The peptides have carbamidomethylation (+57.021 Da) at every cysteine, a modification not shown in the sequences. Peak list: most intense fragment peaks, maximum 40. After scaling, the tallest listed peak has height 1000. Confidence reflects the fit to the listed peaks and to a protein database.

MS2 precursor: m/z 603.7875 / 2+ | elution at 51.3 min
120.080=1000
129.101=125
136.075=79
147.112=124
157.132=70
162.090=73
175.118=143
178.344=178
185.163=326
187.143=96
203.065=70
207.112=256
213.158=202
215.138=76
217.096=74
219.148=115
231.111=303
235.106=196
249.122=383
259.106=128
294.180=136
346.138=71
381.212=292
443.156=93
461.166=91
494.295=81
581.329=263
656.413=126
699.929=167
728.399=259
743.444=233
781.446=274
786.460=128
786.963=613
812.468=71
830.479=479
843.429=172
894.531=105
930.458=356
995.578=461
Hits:
* EFSDFSISFK (confidence 99%)
PTMs: none
Elemental formula: C57H79N11O18
Precursor error: -0.0 ppm
Bond coverage: 8 of 9
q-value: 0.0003
Precursor neutral mass: 1205.560 Da
Order not fixed by the main ion series: E1-F2
Peak assignments:
120.080=1000 imm F
129.101=125 y1-18
136.075=79 none
147.112=124 y1
157.132=70 none
162.090=73 none
175.118=143 none
178.344=178 none
185.163=326 none
187.143=96 none
203.065=70 none
207.112=256 none
213.158=202 none
215.138=76 none
217.096=74 none
219.148=115 none
231.111=303 none
235.106=196 none
249.122=383 a2
259.106=128 b2-18
294.180=136 y2
346.138=71 b3-18
381.212=292 y3
443.156=93 none
461.166=91 b4-18
494.295=81 y4
581.329=263 y5
656.413=126 none
699.929=167 none
728.399=259 y6
743.444=233 none
781.446=274 none
786.460=128 none
786.963=613 none
812.468=71 none
830.479=479 none
843.429=172 y7
894.531=105 none
930.458=356 y8
995.578=461 none

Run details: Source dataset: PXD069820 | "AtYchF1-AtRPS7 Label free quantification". Sampled organism(s): Arabidopsis thaliana. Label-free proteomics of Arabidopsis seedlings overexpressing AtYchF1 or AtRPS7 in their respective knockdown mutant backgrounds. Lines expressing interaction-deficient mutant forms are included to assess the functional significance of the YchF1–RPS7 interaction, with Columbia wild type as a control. Sample details: material: whole seedlings; time: 11 days old. Enzymatic digestion was performed using trypsin. Spectra were acquired by HCD fragmentation; the instrument was Orbitrap Fusion Lumos.